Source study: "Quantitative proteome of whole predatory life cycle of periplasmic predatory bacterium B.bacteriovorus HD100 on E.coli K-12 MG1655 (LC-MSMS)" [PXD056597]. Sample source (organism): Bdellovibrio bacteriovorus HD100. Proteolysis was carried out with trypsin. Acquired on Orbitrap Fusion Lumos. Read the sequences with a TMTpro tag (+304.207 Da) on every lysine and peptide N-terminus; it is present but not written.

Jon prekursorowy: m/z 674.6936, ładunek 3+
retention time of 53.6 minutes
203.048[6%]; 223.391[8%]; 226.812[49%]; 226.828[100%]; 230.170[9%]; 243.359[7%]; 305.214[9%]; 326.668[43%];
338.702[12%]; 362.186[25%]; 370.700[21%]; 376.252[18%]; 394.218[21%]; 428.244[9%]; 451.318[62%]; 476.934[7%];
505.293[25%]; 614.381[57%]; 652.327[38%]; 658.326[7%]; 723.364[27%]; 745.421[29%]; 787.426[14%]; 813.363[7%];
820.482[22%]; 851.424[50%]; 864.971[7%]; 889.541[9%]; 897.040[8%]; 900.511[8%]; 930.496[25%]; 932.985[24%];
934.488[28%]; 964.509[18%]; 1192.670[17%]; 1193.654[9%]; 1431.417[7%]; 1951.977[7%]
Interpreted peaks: y1 +K = 451.318, y2 +Y = 614.381, y3 +M = 745.421, y5 +GQ = 930.496, b1 +A = 376.252, b2 +E = 505.293, b3 +M(ox) = 652.327, b4 +A = 723.364, b5 +Q = 851.424, b6 +I = 964.509, b5-CH4SO = 787.426, b6-CH4SO = 900.511, tag ion = 305.214
Top candidate: AEM(ox)AQIQGQMYK
Estimated confidence: 50%
Not ruled out: AEM(ox)AQLQGQMYK [50%]
Leucine and isoleucine cannot be told apart here.